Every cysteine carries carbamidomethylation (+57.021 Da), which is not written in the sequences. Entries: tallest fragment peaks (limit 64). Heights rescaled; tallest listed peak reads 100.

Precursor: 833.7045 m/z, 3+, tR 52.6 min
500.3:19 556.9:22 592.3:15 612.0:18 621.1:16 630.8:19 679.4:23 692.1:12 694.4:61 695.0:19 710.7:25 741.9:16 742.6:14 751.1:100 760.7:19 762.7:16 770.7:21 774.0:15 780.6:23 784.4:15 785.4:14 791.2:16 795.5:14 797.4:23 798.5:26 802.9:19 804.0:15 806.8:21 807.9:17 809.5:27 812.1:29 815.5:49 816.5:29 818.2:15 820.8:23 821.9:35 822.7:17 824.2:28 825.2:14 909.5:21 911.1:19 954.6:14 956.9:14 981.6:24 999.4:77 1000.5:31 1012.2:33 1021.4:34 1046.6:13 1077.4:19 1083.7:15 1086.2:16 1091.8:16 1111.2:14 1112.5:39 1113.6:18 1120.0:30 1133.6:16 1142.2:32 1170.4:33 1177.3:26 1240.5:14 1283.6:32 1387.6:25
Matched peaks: {"y(5)": 592.3, "y(6) +S": 679.4, "y(8) +CC": 999.4, "y(10) +QL": 1240.5, "y(10)++": 621.1, "y(17)++": 1021.4, "y(19)++ +IE": 1142.2, "b(15)++": 911.1, "b(16)++ +S": 954.6, "b(17)++ +D": 1012.2, "b(19)++ +SE": 1120.0, "b(20)++ +N": 1177.3, "b(14)-H2O++": 821.9, "b(18)-H2O++": 1046.6, "b(19)-H2O++": 1111.2, "b(9)++ or y(8)++": 500.3, "b(10)++ or y(9)++": 556.9, "y(11)++ or b(12)++": 694.4, "b(13)-H2O++ or y(12)-H2O++": 741.9, "y(12)++ or b(13)++": 751.1, "y(9) or b(10)": 1112.5, "b(12) or y(11)": 1387.6, "y(8) isotope": 1000.5}
Putative IDs:
  SEIEGRPETIFQLCCSDSENK: highly likely, 90%
Modified residues: only the fixed ones
Chemical formula: C102H163N29O40S2
Calculated mass: 2498.1054 Da
Precursor mass error: -5.5 ppm
Matched intensity: 46%
Cleavages seen: 9 of 20
Protein: Rho guanine nucleotide exchange factor TIAM2 (Tiam2, Q6ZPF3)
Protein positions: 1444-1464
Taxon: Mus musculus
Precursor neutral mass: 2498.092 Da
Order not fixed by the main ion series: S1-E2, I3-E4, G5-F11, Q12-L13, S18-E19

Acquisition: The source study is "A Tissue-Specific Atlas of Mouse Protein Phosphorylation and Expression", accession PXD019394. Species sampled: Mus musculus. Experimental condition: run type: fraction series; material: brain; extract: whole proteome, in-gel tryptic digest; fraction: 6. Enzymatic digestion was performed using trypsin. Instrument used: LTQ Orbitrap. Fragmentation used: CID. Fragment masses are of low resolution, good to about 0.5 m/z.